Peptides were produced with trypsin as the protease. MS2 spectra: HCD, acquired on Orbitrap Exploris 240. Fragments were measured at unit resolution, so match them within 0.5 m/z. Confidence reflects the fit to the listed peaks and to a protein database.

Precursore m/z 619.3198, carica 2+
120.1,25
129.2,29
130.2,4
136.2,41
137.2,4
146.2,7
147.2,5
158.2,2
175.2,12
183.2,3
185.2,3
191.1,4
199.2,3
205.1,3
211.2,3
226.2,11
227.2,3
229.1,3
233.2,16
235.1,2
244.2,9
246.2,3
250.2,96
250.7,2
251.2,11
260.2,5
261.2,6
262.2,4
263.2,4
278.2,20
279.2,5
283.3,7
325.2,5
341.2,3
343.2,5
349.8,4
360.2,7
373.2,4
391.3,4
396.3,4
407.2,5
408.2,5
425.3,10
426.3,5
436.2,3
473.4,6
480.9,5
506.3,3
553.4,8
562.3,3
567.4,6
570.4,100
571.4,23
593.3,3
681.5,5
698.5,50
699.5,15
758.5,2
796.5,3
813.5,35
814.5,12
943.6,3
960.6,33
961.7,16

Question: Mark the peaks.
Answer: 175.2 -> y1; 246.2 -> y2; 360.2 -> y3; 473.4 -> y4; 570.4 -> y5; 698.5 -> y6; 349.8 -> y6 2+; 813.5 -> y7; 960.6 -> y8; 480.9 -> y8 2+; 278.2 -> b2; 425.3 -> b3; 158.2 -> y1-NH3; 229.1 -> y2-NH3; 343.2 -> y3-NH3; 681.5 -> y6-NH3; 796.5 -> y7-NH3; 943.6 -> y8-NH3; 260.2 -> b2-H2O; 261.2 -> b2-NH3; 407.2 -> b3-H2O; 250.2 -> a2; 553.4 -> y5-NH3 or y9-H2O 2+; 120.1 -> immonium F; 136.2 -> immonium Y; 571.4 -> y5 iso1; 699.5 -> y6 iso1; 814.5 -> y7 iso1; 961.7 -> y8 iso1

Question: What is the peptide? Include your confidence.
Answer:
#1 NYFDKPLNAR 99%